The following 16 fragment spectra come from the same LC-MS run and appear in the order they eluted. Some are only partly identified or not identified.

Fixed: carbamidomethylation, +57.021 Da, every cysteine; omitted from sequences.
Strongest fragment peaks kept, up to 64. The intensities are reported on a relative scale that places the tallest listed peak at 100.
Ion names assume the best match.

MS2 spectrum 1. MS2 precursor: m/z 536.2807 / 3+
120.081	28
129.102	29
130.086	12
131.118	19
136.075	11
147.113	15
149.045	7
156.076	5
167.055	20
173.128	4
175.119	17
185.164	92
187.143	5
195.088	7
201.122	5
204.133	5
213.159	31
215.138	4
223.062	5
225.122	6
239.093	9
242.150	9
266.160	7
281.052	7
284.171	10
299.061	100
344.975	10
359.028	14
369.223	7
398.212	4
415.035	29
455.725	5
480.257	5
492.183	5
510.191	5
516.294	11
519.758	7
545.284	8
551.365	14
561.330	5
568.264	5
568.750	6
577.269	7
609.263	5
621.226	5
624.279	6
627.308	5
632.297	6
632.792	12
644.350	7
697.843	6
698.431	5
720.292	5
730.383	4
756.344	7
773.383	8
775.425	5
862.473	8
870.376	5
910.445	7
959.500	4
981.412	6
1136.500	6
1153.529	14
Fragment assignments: immonium F 120.081, y1-H2O 129.102, y1-NH3 130.086, y1 147.113, a2 185.164, b2 213.159, y2-H2O 266.160, y2 284.171, y3 398.212, y7++ 455.725, y9++ 519.758, y4 545.284, y10-H2O++ 568.264, y10-NH3++ 568.750, y10++ 577.269, y11-H2O++ 632.297, y11-NH3++ 632.792, y5 644.350, y12++ 697.843, y6 773.383, y7 910.445, y10-NH3 1136.500, y10 1153.529
Sequence: LVLQN(deam)GAHEVFNHK, probability 0.98
Formula: C72H111N21O21
Intensity explained: 44%
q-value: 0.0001
Order not fixed by the main ion series: L1-V2, L3-Q4, G6-A7

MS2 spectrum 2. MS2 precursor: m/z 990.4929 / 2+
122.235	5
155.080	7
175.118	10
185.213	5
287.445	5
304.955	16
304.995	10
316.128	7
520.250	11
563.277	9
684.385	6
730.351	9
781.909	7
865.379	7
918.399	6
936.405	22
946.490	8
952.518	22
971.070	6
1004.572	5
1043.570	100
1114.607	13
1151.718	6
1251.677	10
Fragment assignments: y1 175.118, b2 316.128, internal-PVDHA 520.250, y14++ 781.909, b7 865.379, b8-H2O 918.399, y9 1043.570, y10 1114.607
Sequence: WETPVDHAPPLLHHSSR at M+1, probability 0.90
Formula: C89H131N27O25
Intensity explained: 52%
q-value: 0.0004
Order not fixed by the main ion series: W1-E2, P4-H7, P9-S16

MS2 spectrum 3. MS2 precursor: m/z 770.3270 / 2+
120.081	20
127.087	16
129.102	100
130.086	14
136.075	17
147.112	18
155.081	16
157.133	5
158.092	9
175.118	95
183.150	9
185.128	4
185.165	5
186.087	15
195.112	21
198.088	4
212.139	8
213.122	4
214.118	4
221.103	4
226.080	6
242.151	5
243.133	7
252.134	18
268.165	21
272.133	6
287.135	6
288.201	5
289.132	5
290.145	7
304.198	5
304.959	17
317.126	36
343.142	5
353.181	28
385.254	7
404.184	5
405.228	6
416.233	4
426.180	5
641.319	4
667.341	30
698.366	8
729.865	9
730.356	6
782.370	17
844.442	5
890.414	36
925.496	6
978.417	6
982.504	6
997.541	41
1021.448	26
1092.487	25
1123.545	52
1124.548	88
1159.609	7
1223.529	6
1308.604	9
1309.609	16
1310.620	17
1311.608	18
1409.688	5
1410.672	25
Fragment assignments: y1-NH3 158.092, y1 175.118, internal-GGA 186.087, y2-H2O 272.133, a3 289.132, y2 290.145, b3 317.126, y3 404.184, y9 890.414, y10 1021.448, y11 1092.487, y12 1223.529
Sequence: MGQMAMGGAMGINN(deam)R, probability 0.98
Formula: C59H102N20O20S4
Intensity explained: 25%
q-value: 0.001
Order not fixed by the main ion series: M1-Q3, G7-I12

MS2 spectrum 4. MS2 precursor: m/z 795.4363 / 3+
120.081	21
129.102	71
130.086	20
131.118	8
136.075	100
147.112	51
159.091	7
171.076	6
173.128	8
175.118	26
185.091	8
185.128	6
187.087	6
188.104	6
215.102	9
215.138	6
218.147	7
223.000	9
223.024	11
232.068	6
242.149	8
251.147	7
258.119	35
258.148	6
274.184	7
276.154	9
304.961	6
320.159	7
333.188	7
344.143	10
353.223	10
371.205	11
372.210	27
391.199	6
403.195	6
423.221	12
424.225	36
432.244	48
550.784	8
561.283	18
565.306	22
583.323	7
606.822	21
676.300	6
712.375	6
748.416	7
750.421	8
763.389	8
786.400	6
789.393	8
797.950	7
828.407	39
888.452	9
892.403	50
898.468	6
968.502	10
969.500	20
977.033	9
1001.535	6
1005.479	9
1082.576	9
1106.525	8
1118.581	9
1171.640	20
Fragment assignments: y1-H2O 129.102, y1-NH3 130.086, y1 147.112, y3-H2O++ 159.091, b3 353.223, y4 432.244, y5 561.283, b5 565.306, b11++ 606.822, y6 676.300, b14++ 748.416, b7 750.421, y7 789.393, b15++ 797.950, y8 888.452, y9 1001.535, y11 1171.640
Sequence: VPRPDGKPDHLGLLVLDEPSTK at M+1, probability 0.90
Formula: C106H175N29O33
Intensity explained: 35%
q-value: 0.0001
Order not fixed by the main ion series: V1-R3, P4-D5, G6-K7, P8-L11, G12-L13, P19-T21

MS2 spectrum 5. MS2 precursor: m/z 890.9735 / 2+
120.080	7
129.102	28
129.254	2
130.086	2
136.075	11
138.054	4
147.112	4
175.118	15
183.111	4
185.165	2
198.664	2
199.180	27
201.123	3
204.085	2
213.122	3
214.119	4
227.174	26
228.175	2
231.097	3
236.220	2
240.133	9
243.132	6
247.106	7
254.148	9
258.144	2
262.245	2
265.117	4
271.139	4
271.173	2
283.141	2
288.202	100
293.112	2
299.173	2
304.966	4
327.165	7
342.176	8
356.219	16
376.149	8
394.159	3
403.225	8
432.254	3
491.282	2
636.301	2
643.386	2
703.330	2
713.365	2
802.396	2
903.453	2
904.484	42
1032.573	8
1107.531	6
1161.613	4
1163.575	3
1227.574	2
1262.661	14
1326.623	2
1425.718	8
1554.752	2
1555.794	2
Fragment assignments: immonium Y 136.075, y1 175.118, a2 199.180, b2 227.174, internal-TE 231.097, internal-EK-H2O 240.133, internal-LE 243.132, internal-YT-H2O 247.106, internal-EK 258.144, internal-YT 265.117, y2-NH3 271.173, y2 288.202, internal-EY 293.112, b3 356.219, internal-EYT-H2O 376.149, internal-EYT 394.159, y3 403.225, y11++ 713.365, y7 904.484, y8 1032.573, y9 1161.613, y10 1262.661, y11 1425.718, y12 1554.752
Sequence: LLEYTEKPLYQN(deam)LR, probability 0.99
Formula: C82H129N19O25
Intensity explained: 71%
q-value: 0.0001
Order not fixed by the main ion series: P8-Q11

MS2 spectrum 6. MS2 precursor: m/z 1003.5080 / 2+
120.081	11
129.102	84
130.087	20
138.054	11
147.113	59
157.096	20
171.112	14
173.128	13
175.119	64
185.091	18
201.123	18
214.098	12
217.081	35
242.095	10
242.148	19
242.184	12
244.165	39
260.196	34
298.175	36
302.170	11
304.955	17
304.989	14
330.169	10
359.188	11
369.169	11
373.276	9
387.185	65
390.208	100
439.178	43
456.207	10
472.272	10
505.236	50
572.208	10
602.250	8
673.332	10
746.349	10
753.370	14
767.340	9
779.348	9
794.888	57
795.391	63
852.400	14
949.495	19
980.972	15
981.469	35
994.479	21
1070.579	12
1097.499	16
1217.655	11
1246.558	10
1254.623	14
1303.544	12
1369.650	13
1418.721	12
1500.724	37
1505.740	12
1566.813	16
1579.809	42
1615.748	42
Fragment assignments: immonium F 120.081, y1-H2O 129.102, y1-NH3 130.087, y1 147.113, b2 217.081, y2-H2O 242.184, y2 260.196, a3 302.170, b3 330.169, y3 373.276, b4 387.185, y14++ 753.370, y10 1070.579, y11 1217.655, b12 1246.558, y13 1418.721, y14 1505.740, b16-NH3 1615.748
Sequence: TDLGISNSFSHSSGELLIK at M+1, probability 0.99
Formula: C87H141N23O31
Intensity explained: 32%
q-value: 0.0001
Order not fixed by the main ion series: T1-D2, N7-S8, S10-S12, S13-L16

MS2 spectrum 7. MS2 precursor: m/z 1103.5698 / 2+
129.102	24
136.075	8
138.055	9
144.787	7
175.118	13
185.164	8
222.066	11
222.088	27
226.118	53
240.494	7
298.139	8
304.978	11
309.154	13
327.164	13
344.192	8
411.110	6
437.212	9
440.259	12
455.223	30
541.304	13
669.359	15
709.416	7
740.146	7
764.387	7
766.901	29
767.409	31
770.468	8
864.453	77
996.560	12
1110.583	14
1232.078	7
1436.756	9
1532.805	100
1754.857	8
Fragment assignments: y1 175.118, internal-PQ 226.118, internal-PQT-H2O 309.154, internal-PQT 327.164, internal-FVP 344.192, y4 440.259, internal-PQTQ 455.223, y5 541.304, internal-PPVEFV 669.359, y14++ 766.901, y7 767.409, y8 864.453, y10 1110.583, y14 1532.805
Sequence: AFPQTQPPVEFVPPETPPAR at M+1, probability 0.90
Formula: C103H153N25O29
Intensity explained: 68%
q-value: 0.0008
Order not fixed by the main ion series: A1-Q6, P7-E10, F11-V12, P14-E15, P17-A19

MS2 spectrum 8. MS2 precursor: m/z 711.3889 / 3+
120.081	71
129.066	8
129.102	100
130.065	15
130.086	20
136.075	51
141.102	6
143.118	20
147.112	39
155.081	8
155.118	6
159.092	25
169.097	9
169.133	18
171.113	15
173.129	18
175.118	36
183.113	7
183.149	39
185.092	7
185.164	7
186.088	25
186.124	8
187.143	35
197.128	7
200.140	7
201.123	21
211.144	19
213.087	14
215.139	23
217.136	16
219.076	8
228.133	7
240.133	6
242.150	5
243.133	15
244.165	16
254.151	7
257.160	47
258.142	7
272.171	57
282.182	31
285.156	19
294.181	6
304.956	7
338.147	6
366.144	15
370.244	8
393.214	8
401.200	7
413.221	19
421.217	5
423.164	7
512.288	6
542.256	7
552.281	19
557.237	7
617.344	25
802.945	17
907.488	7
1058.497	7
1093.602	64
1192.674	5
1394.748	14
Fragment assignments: b2 129.066, y1-H2O 129.102, y1-NH3 130.086, y1 147.112, b3 186.088, a4 257.160, y2-H2O 258.142, internal-PIA 282.182, b4 285.156, internal-VPP 294.181, y4-NH3 401.200, internal-PIAM 413.221, internal-PIAMV 512.288, y15++ 802.945, y10 1093.602, y11 1192.674, y13 1394.748
Sequence: AGGVLEPIAMVPPRPDLAAEK at M+1, probability 0.90
Formula: C95H159N25O28S
Intensity explained: 36%
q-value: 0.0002
Order not fixed by the main ion series: A1-G2, L5-E6, P7-I8, A9-M10, P12-E20

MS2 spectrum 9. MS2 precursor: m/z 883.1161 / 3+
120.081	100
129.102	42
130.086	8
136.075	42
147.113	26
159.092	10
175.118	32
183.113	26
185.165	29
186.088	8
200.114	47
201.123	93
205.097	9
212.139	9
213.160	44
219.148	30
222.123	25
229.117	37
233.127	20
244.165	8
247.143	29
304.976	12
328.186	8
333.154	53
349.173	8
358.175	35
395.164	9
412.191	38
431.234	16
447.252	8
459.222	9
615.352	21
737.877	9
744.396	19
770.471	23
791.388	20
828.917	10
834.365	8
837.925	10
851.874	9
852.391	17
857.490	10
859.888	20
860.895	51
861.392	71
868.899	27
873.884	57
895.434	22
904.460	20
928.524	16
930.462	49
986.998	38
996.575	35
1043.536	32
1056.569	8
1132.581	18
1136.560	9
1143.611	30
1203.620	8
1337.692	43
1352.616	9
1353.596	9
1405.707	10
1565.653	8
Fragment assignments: immonium F 120.081, y1 175.118, a2 201.123, b2 229.117, internal-FGQ 333.154, b3-H2O 358.175, y3 431.234, y5 615.352, y13++ 737.877, y6 744.396, y15-NH3++ 828.917, y7 857.490, b17++ 895.434, y8 928.524, y17++ 930.462, y18++ 986.998, y19++ 1043.536, y9 1056.569, y10 1143.611, y12 1337.692
Sequence: EVFGQLLADQAHGHSQALEALQQR at M+1, probability 0.55 or EVFGQLLAN(deam)QAHGHSQALEALQQR at M+1, probability 0.20 or EVFGQLLANQ(deam)AHGHSQALEALQQR at M+1, probability 0.10

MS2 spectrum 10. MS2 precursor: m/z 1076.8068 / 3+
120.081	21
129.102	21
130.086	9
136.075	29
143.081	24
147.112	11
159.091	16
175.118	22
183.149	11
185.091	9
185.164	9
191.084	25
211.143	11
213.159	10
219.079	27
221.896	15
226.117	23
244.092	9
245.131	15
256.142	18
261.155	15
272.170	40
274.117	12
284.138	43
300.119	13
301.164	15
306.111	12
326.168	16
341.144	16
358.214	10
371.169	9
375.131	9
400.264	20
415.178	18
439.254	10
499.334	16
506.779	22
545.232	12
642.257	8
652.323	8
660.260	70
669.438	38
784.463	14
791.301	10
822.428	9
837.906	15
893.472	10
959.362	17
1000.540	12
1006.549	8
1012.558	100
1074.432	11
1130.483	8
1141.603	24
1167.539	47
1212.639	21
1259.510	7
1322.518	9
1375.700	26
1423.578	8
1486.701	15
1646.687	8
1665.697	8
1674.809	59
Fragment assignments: immonium F 120.081, immonium Y 136.075, immonium W 159.091, y1 175.118, internal-SP 185.091, a2 191.084, b2 219.079, internal-PQ 226.117, internal-QD 244.092, internal-PW-CO 256.142, y2 272.170, internal-PW 284.138, internal-DPS 300.119, b3 306.111, internal-PQD 341.144, internal-SPW 371.169, b4-H2O 375.131, y3 400.264, internal-PWM 415.178, y4 499.334, y9++ 506.779, internal-PQDGF 545.232, internal-PQDGFD 660.260, y6 669.438, y7 784.463, y15++ 837.906, y9 1012.558, y10 1141.603, y21++ 1167.539, y11 1212.639, y12 1375.700, y15 1674.809
Sequence: SMSSSPWMPQDGFDPSDYAEPMDAVVKPR at M+1, probability 0.99
Formula: C140H207N35O47S3
Intensity explained: 69%
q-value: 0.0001
Order not fixed by the main ion series: S1-M2, S4-M8, P9-D14, P15-D17, P21-M22, A24-V25

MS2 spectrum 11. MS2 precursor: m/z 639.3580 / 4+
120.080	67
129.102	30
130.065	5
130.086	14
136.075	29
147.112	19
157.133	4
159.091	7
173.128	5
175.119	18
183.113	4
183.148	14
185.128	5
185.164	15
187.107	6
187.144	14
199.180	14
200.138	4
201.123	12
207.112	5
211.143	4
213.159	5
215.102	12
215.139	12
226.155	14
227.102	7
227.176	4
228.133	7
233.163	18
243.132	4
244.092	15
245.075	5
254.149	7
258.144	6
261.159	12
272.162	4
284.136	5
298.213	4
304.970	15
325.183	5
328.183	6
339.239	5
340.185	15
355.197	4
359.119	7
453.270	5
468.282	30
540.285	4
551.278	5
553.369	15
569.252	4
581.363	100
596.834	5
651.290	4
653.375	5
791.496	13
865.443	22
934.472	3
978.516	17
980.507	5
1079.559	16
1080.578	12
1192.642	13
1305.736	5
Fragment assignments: immonium F 120.080, y1-H2O 129.102, y1-NH3 130.086, y1 147.112, internal-IP-CO 183.148, internal-VL-CO 185.164, internal-DV-CO 187.107, internal-LT-CO 187.144, internal-II-CO 199.180, internal-LN-CO 200.138, internal-IP 211.143, internal-VL 213.159, internal-DV 215.102, internal-LT 215.139, b2 226.155, internal-PE 227.102, internal-II 227.176, internal-LN 228.133, internal-EI 243.132, internal-NE 244.092, internal-ED 245.075, internal-TLG-H2O 254.149, y2-NH3 258.144, internal-TLG 272.162, internal-PLN 325.183, internal-DVL 328.183, internal-PEI 340.185, b3 355.197, internal-NED 359.119, b8++ 453.270, b4 468.282, y9++ 540.285, y4 551.278, a5 553.369, internal-PLNED 569.252, b5 581.363, y10++ 596.834, y11++ 653.375, b7 791.496, y7 865.443, y8 978.516, y9 1079.559, y10 1192.642, y11 1305.736
Sequence: KPEIIPLNEDVLLTLGKEEFQK at M+1, probability 0.99
Formula: C117H193N27O36
Intensity explained: 77%
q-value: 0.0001
Order not fixed by the main ion series: K1-P2, P6-L7, E9-V11, G16-E18, E19-Q21

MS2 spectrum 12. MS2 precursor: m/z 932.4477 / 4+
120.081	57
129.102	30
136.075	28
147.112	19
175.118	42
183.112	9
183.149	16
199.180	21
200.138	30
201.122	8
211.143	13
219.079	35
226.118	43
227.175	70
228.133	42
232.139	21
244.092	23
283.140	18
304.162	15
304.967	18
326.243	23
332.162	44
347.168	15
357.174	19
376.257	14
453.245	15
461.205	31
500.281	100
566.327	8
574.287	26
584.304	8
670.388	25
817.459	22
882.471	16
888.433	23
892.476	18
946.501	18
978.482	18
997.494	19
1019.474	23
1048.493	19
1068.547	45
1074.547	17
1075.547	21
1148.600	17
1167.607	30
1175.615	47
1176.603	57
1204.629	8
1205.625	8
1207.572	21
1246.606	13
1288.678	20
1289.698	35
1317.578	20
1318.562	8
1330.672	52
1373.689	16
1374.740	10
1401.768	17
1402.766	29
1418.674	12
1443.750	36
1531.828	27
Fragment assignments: immonium F 120.081, immonium Y 136.075, y1 175.118, b2-H2O 226.118, internal-GVA 228.133, b3-H2O 283.140, internal-PQGVA 453.245, internal-PQGVAI 566.327, y10++ 584.304, y7 882.471, y8 997.494, y9 1068.547, y10 1167.607, y22++ 1204.629, y11 1330.672, y12 1443.750
Sequence: KDGMFSESSFN(deam)SPQGVAIADNVIYVADTENHLIR at M+1, probability 0.30 or KDGMFSESSFNSPQGVAIADNVIYVADTENHLIR at M+2, probability 0.30

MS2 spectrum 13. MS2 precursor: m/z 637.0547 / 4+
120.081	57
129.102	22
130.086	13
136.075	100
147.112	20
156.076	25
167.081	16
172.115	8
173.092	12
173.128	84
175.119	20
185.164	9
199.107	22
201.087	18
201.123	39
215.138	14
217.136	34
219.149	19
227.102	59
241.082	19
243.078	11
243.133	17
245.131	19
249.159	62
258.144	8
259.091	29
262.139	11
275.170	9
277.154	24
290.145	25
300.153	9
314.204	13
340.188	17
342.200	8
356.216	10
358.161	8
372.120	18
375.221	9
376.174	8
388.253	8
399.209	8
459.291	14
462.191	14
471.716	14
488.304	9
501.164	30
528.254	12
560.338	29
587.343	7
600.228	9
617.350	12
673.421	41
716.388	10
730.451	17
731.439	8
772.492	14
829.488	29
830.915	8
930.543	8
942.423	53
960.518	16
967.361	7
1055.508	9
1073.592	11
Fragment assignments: immonium F 120.081, y1 175.119, a2 217.136, b2 245.131, b3-H2O 358.161, b3 376.174, y3 399.209, y8++ 471.716, y4 528.254, y8 942.423, y9 1055.508
Sequence: MIMFLDELGNVPELPDTTEHSR at M+1, probability 0.85
Formula: C110H174N28O37S2
Intensity explained: 18%
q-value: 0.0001
Order not fixed by the main ion series: M1-I2, F4-E13, P15-T18, H20-S21

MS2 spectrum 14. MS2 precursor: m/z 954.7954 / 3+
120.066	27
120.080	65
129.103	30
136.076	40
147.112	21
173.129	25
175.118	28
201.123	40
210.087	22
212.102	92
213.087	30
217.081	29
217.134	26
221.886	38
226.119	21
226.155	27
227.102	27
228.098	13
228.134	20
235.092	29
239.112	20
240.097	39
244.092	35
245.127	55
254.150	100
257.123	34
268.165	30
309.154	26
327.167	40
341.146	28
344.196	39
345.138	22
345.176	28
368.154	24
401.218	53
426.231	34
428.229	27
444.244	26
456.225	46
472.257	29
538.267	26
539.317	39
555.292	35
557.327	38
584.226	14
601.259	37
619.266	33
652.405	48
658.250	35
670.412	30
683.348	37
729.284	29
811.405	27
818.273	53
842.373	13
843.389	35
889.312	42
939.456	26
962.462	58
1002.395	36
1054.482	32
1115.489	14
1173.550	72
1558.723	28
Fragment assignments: y1 120.066, immonium F 120.080, y2-H2O 217.081, b3-H2O 228.098, y2 235.092, internal-PNP 309.154, b4-H2O 327.167, internal-PQD 341.146, internal-PFV 344.196, y3-H2O 345.138, b4 345.176, b5-H2O 426.231, b5 444.244, internal-PNPF 456.225, internal-PFVQ 472.257, b6-H2O 539.317, internal-PNPFV 555.292, b6 557.327, y5-H2O 601.259, y5 619.266, b7-H2O 652.405, b7 670.412, internal-PNPFVQ 683.348, y8 962.462, y10 1173.550
Sequence: GTSVVLICPQDGM(ox)EAIPNPFVQQQDT at M+2, probability 0.85
Formula: C122H194N32O43S2
Intensity explained: 41%
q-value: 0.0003
Order not fixed by the main ion series: G1-V4, C8-I16, P17-N18, P19-V21

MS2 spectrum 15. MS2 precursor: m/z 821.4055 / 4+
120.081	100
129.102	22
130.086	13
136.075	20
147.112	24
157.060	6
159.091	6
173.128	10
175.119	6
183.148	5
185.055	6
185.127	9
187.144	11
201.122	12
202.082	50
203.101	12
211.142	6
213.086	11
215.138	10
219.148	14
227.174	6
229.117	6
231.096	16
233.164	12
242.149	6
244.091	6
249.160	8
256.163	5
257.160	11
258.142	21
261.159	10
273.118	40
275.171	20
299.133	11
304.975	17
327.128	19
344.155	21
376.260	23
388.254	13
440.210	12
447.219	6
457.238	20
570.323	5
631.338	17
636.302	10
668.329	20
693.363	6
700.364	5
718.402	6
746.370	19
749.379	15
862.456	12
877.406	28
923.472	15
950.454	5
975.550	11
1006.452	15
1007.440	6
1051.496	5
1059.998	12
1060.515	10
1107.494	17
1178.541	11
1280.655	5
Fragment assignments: immonium F 120.081, y1-H2O 129.102, y1-NH3 130.086, y1 147.112, internal-PI-CO 183.148, b2-NH3 185.055, internal-AL 185.127, internal-VE-CO 201.122, b2 202.082, internal-TE-CO 203.101, internal-PI 211.142, internal-DP 213.086, internal-LL 227.174, internal-VE 229.117, internal-TE 231.096, internal-LF-CO 233.164, internal-IQ 242.149, internal-NE 244.091, internal-AAL 256.163, y2-H2O 257.160, y2-NH3 258.142, internal-LF 261.159, b3 273.118, y2 275.171, b4-NH3 327.128, b4 344.155, y3 388.254, b5-NH3 440.210, internal-FVEA 447.219, b5 457.238, b6 570.323, y5 631.338, internal-PIRDPN 693.363, b7-NH3 700.364, y6 746.370, b16-H2O++ 862.456, y7 877.406, y8 1006.452, y18-NH3++ 1051.496, y18++ 1059.998, y9 1107.494, y10 1178.541
Sequence: SNAALLFVEAFPIRDPNFTATEMDNEIQK at M+1, probability 0.98
Formula: C146H225N37O47S
Intensity explained: 73%
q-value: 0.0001
Order not fixed by the main ion series: S1-N2, F7-F11, P12-T19, N25-E26

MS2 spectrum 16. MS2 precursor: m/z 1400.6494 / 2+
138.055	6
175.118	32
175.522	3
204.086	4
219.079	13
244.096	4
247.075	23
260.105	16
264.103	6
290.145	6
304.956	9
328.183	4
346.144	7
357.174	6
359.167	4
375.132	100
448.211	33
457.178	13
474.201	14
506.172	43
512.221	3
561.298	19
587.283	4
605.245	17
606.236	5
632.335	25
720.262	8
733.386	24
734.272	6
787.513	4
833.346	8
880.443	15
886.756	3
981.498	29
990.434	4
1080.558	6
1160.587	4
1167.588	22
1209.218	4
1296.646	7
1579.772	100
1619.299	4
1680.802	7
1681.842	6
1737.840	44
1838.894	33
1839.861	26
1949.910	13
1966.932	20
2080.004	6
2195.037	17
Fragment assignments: y1 175.118, a2 219.079, b2 247.075, internal-MQ 260.105, y2 290.145, internal-VDL 328.183, internal-MVD 346.144, internal-DLQ 357.174, b3 375.132, y4 448.211, internal-QMVD 474.201, b4 506.172, y5 561.298, b5 605.245, y6 632.335, b6 720.262, y7 733.386, b7 833.346, y8 880.443, y9 981.498, y10 1080.558, y11 1167.588, y12 1296.646, y14 1579.772, y15 1680.802, y16 1737.840, y17 1838.894, y18-NH3 1949.910, y18 1966.932, y19 2080.004, y20 2195.037
Sequence: DMQMVDLQTGTPWESVTFTALGTDR at M+1, probability 0.99
Formula: C120H187N31O42S2
Intensity explained: 85%
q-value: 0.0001
Order not fixed by the main ion series: D1-M2, P12-W13, G22-T23

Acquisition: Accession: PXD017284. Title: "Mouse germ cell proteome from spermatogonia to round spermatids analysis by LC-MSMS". The sample derives from Mus musculus. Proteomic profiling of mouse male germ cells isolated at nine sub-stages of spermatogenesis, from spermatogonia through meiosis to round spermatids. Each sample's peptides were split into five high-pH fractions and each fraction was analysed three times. Conditions of this sample: material: male germ cells; fraction: fraction 3. Enzymatic digestion was performed using trypsin. Mass spectrometer: Q Exactive HF. Fragmentation method: HCD.